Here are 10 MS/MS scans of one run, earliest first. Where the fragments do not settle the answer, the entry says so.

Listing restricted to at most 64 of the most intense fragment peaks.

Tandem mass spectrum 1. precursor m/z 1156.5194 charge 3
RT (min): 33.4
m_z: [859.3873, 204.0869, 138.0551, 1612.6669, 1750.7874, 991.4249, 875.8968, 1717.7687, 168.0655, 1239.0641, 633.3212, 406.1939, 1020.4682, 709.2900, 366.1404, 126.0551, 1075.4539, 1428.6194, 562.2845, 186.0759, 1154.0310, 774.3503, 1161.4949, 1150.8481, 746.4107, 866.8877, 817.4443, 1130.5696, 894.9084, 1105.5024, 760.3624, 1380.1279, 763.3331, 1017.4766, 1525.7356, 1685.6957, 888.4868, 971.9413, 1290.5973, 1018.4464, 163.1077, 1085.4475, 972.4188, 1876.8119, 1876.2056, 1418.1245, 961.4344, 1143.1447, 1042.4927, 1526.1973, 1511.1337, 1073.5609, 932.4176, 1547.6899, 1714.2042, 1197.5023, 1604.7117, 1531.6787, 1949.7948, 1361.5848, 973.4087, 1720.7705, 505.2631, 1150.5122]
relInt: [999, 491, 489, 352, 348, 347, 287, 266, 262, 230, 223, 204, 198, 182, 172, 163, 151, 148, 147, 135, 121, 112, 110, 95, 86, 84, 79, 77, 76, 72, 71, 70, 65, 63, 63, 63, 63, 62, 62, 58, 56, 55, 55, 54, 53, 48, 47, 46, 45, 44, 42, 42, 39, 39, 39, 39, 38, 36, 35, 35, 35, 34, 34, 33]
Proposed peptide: no reliable match
Precursor neutral mass: 3466.536 Da

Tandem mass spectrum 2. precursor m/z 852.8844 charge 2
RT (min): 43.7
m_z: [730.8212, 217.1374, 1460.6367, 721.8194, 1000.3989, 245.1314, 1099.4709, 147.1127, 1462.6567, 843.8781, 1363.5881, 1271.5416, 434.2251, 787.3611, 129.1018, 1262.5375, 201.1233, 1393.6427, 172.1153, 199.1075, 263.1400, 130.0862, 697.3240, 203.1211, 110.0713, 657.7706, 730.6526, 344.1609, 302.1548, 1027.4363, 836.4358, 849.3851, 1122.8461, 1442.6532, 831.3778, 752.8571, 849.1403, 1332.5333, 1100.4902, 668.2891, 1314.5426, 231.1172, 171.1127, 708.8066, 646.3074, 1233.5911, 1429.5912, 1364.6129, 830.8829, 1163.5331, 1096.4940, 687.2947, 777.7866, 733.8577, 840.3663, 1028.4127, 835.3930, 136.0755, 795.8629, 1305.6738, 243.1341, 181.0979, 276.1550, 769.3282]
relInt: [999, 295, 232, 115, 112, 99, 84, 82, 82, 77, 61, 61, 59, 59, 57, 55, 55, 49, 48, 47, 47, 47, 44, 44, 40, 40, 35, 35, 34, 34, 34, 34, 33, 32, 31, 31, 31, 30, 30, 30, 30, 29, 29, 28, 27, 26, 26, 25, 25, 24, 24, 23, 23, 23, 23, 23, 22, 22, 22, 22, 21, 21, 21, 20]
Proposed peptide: MLPTYVC(+57.02)ATPDGTEK and a sodium ion in place of a proton (+21.982 Da), position not fixed by the fragments, probability 90%
Precursor neutral mass: 1703.754 Da
Labelled peaks: y13++ 730.8212, a2+ 217.1374, y13+ 1460.6367, y13-H2O++ 721.8194, y9+ 1000.3989, b2+ 245.1314, y10+ 1099.4709, y1+ 147.1127, precursor-H2O++ 843.8781, y12+ 1363.5881, b11+ 1271.5416, y4+ 434.2251, y14++ 787.3611, y1-H2O+ 129.1018, y11+ 1262.5375, internal-PT 199.1075, internal-YV 263.1400, y1-NH3+ 130.0862, y6+ 668.2891, internal-PT-CO 171.1127, y8+ 840.3663, immonium Y 136.0755, internal-PT-H2O 181.0979, y2+ 276.1550, y7+ 769.3282

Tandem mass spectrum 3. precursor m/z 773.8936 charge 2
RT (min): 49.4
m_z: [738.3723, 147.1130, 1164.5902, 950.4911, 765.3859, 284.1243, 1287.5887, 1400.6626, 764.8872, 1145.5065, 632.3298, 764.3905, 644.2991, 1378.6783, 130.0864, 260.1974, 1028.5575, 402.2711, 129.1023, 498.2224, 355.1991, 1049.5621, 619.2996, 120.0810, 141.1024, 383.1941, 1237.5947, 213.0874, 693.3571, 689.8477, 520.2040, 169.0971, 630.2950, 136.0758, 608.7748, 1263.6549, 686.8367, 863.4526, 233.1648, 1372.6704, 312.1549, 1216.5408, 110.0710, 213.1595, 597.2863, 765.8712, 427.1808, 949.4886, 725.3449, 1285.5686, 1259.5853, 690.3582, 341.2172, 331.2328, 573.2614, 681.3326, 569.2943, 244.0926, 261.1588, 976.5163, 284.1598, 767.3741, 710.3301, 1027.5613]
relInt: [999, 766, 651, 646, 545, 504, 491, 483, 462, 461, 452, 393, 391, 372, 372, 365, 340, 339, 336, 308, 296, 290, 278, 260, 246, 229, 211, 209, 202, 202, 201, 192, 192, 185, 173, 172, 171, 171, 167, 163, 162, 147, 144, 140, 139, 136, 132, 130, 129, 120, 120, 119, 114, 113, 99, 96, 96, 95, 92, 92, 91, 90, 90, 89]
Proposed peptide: APDVDVSVAGPDAALK plus a sodium ion in place of a proton (+21.982 Da), site not determined, probability 90%
Precursor neutral mass: 1545.773 Da
Labelled peaks: y15++ 738.3723, y1+ 147.1130, y12+ 1164.5902, y10+ 950.4911, precursor-NH3++ 765.3859, b3+ 284.1243, b14+ 1287.5887, b15+ 1400.6626, precursor-H2O++ 764.8872, b12+ 1145.5065, y13++ 632.3298, y8+ 764.3905, y14+ 1378.6783, y1-NH3+ 130.0864, y2+ 260.1974, y4+ 402.2711, y1-H2O+ 129.1023, b5+ 498.2224, a4+ 355.1991, y11+ 1049.5621, y6-NH3+ 619.2996, a2+ 141.1024, b4+ 383.1941, internal-PD 213.0874, y7+ 693.3571, y14++ 689.8477, b2+ 169.0971, y13+ 1263.6549, y9+ 863.4526, a15+ 1372.6704, internal-PDV 312.1549, b13+ 1216.5408, b6+ 597.2863, internal-PDVD 427.1808, a14+ 1259.5853, y3+ 331.2328, y14-NH3++ 681.3326, a6+ 569.2943

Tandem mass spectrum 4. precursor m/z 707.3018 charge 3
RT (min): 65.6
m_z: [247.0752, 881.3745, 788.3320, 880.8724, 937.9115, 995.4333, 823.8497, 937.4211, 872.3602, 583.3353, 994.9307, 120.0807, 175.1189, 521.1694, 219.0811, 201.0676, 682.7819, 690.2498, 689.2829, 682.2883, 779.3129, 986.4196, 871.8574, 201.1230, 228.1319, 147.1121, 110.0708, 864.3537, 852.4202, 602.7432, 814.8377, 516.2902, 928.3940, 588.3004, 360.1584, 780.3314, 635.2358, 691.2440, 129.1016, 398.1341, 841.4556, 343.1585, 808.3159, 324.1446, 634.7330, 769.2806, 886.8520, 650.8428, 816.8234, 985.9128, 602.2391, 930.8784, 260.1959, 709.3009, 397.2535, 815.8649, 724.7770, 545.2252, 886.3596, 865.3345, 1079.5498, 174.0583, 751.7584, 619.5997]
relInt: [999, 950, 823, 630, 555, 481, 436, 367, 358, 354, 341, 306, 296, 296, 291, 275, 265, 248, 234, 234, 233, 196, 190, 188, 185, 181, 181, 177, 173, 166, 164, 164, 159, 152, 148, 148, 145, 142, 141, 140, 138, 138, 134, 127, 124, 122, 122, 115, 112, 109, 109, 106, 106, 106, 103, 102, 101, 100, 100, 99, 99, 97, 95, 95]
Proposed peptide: MDINAPDMDVQGPDWHLK with a calcium ion in place of two protons (+37.947 Da) (unlocalised), probability 90%
Precursor neutral mass: 2118.884 Da
Labelled peaks: b2+ 247.0752, y15++ isotope 881.3745, y13++ 788.3320, y15++ 880.8724, y17++ isotope 995.4333, y14++ 823.8497, y16++ 937.4211, y15-NH3++ 872.3602, y4+ 583.3353, y17++ 994.9307, a2+ 219.0811, y11++ 682.2883, y13-H2O++ 779.3129, y17-NH3++ 986.4196, y15-H2O++ 871.8574, internal-IN 228.1319, y1+ 147.1121, immonium H 110.0708, y7+ 852.4202, y14-H2O++ 814.8377, y16-H2O++ 928.3940, b3+ 360.1584, y1-H2O+ 129.1016, internal-DIN 343.1585, internal-WH 324.1446, y17-H2O++ 985.9128, y2+ 260.1959, y3+ 397.2535, y9+ 1079.5498

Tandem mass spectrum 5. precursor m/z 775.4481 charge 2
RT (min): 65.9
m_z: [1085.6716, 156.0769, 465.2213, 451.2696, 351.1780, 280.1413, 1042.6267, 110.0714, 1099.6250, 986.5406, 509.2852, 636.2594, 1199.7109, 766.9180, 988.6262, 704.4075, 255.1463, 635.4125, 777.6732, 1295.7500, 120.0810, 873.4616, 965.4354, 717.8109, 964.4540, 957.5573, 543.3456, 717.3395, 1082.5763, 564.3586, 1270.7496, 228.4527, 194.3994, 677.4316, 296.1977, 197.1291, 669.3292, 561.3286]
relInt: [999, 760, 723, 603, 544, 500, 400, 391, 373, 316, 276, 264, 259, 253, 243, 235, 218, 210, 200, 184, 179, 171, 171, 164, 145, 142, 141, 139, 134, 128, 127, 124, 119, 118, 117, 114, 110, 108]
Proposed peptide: AAHANPPTLLLPVVH, probability 99%
Elemental formula: C72H116N20O18 | Precursor mass error: +2.6 ppm | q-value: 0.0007 | Precursor neutral mass: 1548.882 Da | Order not fixed by the main ion series: P7-L9, P12-V13
Labelled peaks: y10+ 1085.6716, y1+ 156.0769, b5+ 465.2213, y4+ 451.2696, b4+ 351.1780, b3+ 280.1413, immonium H 110.0714, b11+ 1099.6250, b10+ 986.5406, y11+ 1199.7109, y9+ 988.6262, y13++ 704.4075, y2+ 255.1463, internal-PPTLLL 635.4125, b13+ 1295.7500, b9+ 873.4616, y10++ 543.3456, y5+ 564.3586, y12+ 1270.7496, y6+ 677.4316, internal-PVV 296.1977, internal-PV 197.1291

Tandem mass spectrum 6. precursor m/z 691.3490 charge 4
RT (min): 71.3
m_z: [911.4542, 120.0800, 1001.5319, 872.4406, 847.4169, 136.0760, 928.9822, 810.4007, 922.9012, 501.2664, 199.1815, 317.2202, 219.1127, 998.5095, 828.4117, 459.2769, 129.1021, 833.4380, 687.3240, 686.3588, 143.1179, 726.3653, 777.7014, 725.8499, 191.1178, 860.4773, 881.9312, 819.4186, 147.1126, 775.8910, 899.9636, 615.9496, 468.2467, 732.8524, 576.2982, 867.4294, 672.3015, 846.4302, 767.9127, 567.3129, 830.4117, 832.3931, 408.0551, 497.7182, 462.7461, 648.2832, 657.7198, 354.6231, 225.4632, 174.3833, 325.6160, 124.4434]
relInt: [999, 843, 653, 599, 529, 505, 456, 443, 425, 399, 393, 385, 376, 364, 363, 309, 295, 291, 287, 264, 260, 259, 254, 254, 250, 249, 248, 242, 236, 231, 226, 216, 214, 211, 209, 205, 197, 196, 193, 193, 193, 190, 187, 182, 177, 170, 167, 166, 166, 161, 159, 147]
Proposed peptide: VPGVDVSSSLGAGSVEVQAPSLQSGDIGK, carrying a sodium ion in place of a proton (+21.982 Da) at an undetermined site, probability 40%
Precursor neutral mass: 2761.367 Da
Labelled peaks: y19++ 911.4542, y10+ 1001.5319, y17++ 847.4169, b9-H2O+ 810.4007, y10++ 501.2664, y3+ 317.2202, b11+ 998.5095, b9+ 828.4117, y1-H2O+ 129.1021, y7-NH3+ 687.3240, y7-H2O+ 686.3588, y14++ 725.8499, y1+ 147.1126, b5+ 468.2467, y6+ 576.2982, b6+ 567.3129

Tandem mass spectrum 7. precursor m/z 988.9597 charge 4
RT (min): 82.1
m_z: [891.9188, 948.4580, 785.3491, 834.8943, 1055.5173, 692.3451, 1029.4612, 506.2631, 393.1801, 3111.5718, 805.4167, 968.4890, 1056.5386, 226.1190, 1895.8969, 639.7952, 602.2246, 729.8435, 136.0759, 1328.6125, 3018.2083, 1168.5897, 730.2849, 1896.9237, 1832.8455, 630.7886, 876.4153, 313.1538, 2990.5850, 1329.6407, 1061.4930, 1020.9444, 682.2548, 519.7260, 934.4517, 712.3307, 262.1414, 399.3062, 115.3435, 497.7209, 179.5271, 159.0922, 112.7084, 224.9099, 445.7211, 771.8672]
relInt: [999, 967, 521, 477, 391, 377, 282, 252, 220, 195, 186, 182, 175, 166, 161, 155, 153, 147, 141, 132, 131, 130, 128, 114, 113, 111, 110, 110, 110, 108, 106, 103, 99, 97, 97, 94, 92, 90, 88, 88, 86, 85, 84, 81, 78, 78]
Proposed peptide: AVQEHN(+0.98)GHVFASYQVNIPQSC(+57.02)EQC(+57.02)LSYIWLMDK, probability 90%
Elemental formula: C174H258N46O54S3 | Precursor mass error: +2.0 ppm | Precursor neutral mass: 3951.810 Da | Order not fixed by the main ion series: A1-S12, Y13-Q14, P18-Q23, D32-K33
Labelled peaks: b16++ 891.9188, b17++ 948.4580, b14++ 785.3491, b15++ 834.8943, y8+ 1055.5173, y5+ 692.3451, y16++ 1029.4612, y4+ 506.2631, y3+ 393.1801, y6+ 805.4167, y7+ 968.4890, internal-PQ 226.1190, b17+ 1895.8969, b12++ 639.7952, internal-PQSC(+57.02)E 602.2246, immonium Y 136.0759, y10+ 1328.6125, y9+ 1168.5897, internal-PQSC(+57.02)EQ 730.2849, b12-H2O++ 630.7886, y16-NH3++ 1020.9444, b13-H2O++ 712.3307, y2+ 262.1414, immonium W 159.0922

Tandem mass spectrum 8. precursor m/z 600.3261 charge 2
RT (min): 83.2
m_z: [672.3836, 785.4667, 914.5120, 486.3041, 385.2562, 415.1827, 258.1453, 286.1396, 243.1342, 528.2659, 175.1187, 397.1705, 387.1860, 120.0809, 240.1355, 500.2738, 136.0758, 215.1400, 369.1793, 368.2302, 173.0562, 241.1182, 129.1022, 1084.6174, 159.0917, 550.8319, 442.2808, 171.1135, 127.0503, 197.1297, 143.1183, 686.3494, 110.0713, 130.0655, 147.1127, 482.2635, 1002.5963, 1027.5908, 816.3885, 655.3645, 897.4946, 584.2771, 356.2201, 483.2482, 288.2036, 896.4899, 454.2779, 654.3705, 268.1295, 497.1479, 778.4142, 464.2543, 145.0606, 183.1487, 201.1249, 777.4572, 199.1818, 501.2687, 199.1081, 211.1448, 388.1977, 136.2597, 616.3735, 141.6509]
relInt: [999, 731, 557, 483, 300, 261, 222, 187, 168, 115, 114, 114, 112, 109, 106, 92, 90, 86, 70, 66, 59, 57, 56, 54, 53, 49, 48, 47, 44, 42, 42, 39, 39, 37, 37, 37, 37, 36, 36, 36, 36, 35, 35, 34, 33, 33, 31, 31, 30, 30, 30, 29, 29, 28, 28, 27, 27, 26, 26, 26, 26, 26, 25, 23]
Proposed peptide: N(+0.98)GLELWTPLR, probability 99%
Elemental formula: C55H86N14O16 | Precursor mass error: +2.5 ppm | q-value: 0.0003 | Precursor neutral mass: 1198.638 Da | Order not fixed by the main ion series: none
Labelled peaks: y5+ 672.3836, y6+ 785.4667, y7+ 914.5120, y4+ 486.3041, y3+ 385.2562, b4+ 415.1827, a3+ 258.1453, b3+ 286.1396, internal-LE 243.1342, b5+ 528.2659, y1+ 175.1187, b4-H2O+ 397.1705, a4+ 387.1860, a5+ 500.2738, internal-LE-CO 215.1400, y3-NH3+ 368.2302, b2+ 173.0562, y9+ 1084.6174, immonium W 159.0917, internal-GL 171.1135, internal-GL-CO 143.1183, y8+ 1027.5908, internal-LEL 356.2201, y2+ 288.2036, y5-H2O+ 654.3705, b3-H2O+ 268.1295, a2+ 145.0606, internal-PL-CO 183.1487, internal-TP 199.1081, internal-PL 211.1448

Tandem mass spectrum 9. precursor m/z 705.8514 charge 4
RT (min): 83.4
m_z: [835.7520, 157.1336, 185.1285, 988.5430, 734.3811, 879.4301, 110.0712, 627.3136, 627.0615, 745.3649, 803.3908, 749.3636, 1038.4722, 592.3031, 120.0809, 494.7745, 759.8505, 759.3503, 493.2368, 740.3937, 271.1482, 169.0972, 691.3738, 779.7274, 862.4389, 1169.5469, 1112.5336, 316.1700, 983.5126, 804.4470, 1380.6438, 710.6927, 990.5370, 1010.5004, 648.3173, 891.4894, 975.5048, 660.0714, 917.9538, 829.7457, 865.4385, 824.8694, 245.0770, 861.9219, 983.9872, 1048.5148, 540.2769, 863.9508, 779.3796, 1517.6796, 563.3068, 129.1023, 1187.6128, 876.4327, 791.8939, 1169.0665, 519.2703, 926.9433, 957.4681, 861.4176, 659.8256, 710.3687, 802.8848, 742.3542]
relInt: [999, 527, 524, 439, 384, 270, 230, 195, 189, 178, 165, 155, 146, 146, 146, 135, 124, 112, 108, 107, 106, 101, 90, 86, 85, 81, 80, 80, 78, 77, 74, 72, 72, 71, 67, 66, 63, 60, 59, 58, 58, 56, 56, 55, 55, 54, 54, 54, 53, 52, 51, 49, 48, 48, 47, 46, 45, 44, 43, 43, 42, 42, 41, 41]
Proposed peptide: ALMPALEELTFDPSSAHPSLVVSSSGR, carrying a sodium ion in place of a proton (+21.982 Da) at an undetermined site, probability 90%
Precursor neutral mass: 2819.376 Da
Labelled peaks: y24+++ 835.7520, a2+ 157.1336, b2+ 185.1285, y10+ 988.5430, y15++ 734.3811, y25+++ 879.4301, immonium H 110.0712, y24++++ isotope 627.3136, y24++++ 627.0615, y23+++ 803.3908, y6+ 592.3031, immonium F 120.0809, y10++ 494.7745, y5+ 493.2368, internal-PA 169.0972, y7+ 691.3738, y22+++ 779.7274, y21++ 1112.5336, b3+ 316.1700, y8+ 804.4470, y9+ 891.4894, y25++++ isotope 660.0714, y18-H2O++ 917.9538, y11++ 563.3068, y17++ 876.4327, y22++ 1169.0665, y18++ 926.9433, y25++++ 659.8256, y16++ 802.8848

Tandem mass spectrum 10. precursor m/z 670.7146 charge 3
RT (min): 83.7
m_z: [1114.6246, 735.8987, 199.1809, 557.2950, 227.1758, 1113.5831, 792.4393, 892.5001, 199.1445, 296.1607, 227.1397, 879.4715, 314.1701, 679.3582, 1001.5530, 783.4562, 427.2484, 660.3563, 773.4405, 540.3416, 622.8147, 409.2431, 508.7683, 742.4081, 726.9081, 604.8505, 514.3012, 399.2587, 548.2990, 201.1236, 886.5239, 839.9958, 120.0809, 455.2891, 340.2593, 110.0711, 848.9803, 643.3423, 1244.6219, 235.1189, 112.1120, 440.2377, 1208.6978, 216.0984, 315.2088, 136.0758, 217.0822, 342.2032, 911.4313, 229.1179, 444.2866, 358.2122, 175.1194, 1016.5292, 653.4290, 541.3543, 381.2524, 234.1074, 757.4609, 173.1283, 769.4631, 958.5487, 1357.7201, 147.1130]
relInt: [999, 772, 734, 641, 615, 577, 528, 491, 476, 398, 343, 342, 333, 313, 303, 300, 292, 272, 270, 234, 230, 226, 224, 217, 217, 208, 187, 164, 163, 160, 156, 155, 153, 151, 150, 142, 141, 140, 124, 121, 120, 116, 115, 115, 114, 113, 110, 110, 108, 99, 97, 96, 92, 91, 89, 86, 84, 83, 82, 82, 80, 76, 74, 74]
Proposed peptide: (+26.02)-LSSLIILMPHHVEPLER, probability 85%
Precursor mass error: +4.4 ppm | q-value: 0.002 | Precursor neutral mass: 2009.122 Da | Order not fixed by the main ion series: L1-S2, P14-E16
Labelled peaks: y12++ 735.8987, internal-LI-CO 199.1809, y9++ 557.2950, internal-LI 227.1758, y9+ 1113.5831, y13++ 792.4393, y15++ 892.5001, a2+ 199.1445, b3-H2O+ 296.1607, b2+ 227.1397, y7+ 879.4715, b3+ 314.1701, y11++ 679.3582, b5+ 540.3416, y10++ 622.8147, b4-H2O+ 409.2431, y8++ 508.7683, y6+ 742.4081, y4+ 514.3012, internal-SL 201.1236, internal-LII 340.2593, immonium H 110.0711, y14++ 848.9803, y5+ 643.3423, y10+ 1244.6219, internal-PH 235.1189, a1+ 112.1120, y7++ 440.2377, internal-VE 229.1179, y1+ 175.1194, y8+ 1016.5292, b6+ 653.4290, internal-SL-CO 173.1283

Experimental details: Sample source (organism): Mus musculus. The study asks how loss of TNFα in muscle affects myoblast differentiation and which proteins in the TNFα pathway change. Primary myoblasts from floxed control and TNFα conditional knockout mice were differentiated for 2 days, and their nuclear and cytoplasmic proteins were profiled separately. Nuclear/cytoplasmic protein kit extraction, sonication, acetone precipitation, trypsin digestion, DTT/IAA; nanoLC (EASY-nLC 1200, 25 cm C18, 90 min gradient) on Orbitrap Exploris 480 with FAIMS (-45/-65 V), DDA top-25 HCD. Conditions of this sample: material: primary myoblasts; genotype: floxed control (Tnf flox); time: 2 days differentiation; extract: nuclear protein fraction. Protease used: trypsin. Instrument = Orbitrap Exploris 480; fragmentation = HCD.